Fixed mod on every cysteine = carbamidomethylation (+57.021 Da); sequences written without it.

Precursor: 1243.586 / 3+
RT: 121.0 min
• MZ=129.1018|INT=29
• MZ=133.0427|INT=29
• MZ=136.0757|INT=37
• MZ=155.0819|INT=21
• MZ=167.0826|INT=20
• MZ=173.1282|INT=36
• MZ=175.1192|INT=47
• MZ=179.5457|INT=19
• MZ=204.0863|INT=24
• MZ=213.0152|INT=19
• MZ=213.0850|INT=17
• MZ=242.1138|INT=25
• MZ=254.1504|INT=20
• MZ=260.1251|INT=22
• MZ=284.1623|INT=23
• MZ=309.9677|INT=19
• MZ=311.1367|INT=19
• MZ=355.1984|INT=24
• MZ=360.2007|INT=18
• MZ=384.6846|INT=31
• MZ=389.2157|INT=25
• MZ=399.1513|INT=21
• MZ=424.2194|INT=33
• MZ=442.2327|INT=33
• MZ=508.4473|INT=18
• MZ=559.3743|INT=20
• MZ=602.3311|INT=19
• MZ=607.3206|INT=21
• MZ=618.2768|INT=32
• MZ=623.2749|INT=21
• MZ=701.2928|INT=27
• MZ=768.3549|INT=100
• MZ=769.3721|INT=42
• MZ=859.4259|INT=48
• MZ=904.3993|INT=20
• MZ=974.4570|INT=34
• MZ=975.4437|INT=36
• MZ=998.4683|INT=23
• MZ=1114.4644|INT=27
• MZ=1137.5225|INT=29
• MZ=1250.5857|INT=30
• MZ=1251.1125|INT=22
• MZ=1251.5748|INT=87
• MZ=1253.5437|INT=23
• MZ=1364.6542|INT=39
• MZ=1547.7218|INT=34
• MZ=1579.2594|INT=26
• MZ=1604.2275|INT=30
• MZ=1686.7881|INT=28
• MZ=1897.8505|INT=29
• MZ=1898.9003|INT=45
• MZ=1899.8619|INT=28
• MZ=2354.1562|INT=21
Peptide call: ISATSIFFESM[Oxidation]PYKVNPDTGYINYDQLEENAR
Est. probability: 0.90
Modifications: oxidation on M11 | Molecular formula: C166H246N40O56S | Theoretical neutral mass: 3727.7352 Da | Bonds covered: 9 of 31 | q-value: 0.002 | From protein: Serine hydroxymethyltransferase, cytosolic (SHMT1, P34896) | Position in protein: 160-191 | Taxon: Homo sapiens | Measured neutral mass: 3727.736 Da | Order taken from the database: I1-N16, P17-Y21, Q26-L27, N30-A31
Explained peaks:
immonium Y: 136.0757
a2+: 173.1282
y1+: 175.1192
internal-SAT-H2O: 242.1138
b3-H2O+: 254.1504
internal-SAT: 260.1251
b4-H2O+: 355.1984
y3+: 360.2007
b5-H2O+: 442.2327
internal-PYKVN: 602.3311
y5+: 618.2768
y7+: 859.4259
y8+: 974.4570
y9+: 1137.5225
y10+: 1251.5748
y11+: 1364.6542
b27-NH3++: 1547.7218
y16+: 1897.8505

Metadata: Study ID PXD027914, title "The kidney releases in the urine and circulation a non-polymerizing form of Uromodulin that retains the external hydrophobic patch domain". The sample derives from Homo sapiens. Sample conditions: material: urine; method: Orbitrap Exploris 480, FAIMS 3 compensation voltages, 180 min gradient. The peptides come from proteins digested with trypsin. Fragmentation: HCD.